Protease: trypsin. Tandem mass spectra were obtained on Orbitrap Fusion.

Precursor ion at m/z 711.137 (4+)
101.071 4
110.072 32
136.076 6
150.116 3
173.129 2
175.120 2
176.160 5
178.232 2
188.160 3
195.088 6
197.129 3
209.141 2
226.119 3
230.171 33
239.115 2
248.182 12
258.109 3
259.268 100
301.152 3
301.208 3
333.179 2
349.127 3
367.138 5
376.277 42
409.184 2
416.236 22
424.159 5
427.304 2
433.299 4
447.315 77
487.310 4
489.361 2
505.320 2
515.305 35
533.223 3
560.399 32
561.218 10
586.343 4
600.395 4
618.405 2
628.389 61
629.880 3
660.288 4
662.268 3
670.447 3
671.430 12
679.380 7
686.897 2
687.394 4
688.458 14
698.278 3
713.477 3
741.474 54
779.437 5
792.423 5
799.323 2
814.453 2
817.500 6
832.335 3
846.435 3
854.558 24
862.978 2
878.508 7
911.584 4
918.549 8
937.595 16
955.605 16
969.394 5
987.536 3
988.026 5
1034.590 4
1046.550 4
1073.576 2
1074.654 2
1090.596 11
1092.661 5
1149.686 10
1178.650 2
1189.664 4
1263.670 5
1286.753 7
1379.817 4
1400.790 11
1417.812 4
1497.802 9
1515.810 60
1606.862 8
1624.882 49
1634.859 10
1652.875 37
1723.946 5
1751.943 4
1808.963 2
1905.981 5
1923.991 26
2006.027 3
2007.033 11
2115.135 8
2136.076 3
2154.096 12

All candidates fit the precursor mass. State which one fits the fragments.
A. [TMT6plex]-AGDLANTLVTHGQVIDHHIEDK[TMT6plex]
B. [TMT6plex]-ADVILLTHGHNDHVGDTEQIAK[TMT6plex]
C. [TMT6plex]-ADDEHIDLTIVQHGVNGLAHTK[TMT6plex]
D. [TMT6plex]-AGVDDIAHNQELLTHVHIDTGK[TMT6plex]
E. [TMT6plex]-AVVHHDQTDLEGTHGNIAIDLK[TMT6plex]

Choose B, [TMT6plex]-ADVILLTHGHNDHVGDTEQIAK[TMT6plex].

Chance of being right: 99%
Peak labels: 101.071 imm(Q) | 110.072 imm(H) | 195.088 int(HG) | 230.171 intact tag | 239.115 int(TH) | 258.109 int(EQ) | 301.208 b1 | 367.138 int(HND) | 376.277 y1 | 409.184 int(DHVG) | 416.236 b2 | 424.159 int(GHND) | 447.315 y2 | 487.310 a3 | 515.305 b3 | 560.399 y3 | 600.395 a4 | 628.389 b4 | 670.447 y4-H2O | 671.430 y4-NH3 | 688.458 y4 | 713.477 a5 | 741.474 b5 | 817.500 y5 | 854.558 b6 | 918.549 y6 | 937.595 b7-H2O | 955.605 b7 | 1073.576 y8-NH3 | 1074.654 b8-H2O | 1090.596 y8 | 1092.661 b8 | 1149.686 b9 | 1189.664 y9 | 1286.753 b10 | 1400.790 b11 | 1497.802 b12-H2O | 1515.810 b12 | 1624.882 a13 | 1634.859 b13-H2O | 1652.875 b13 | 1723.946 a14 | 1751.943 b14 | 1808.963 b15 | 1905.981 b16-H2O | 1923.991 b16 | 2007.033 b17-H2O | 2136.076 b18-H2O | 2154.096 b18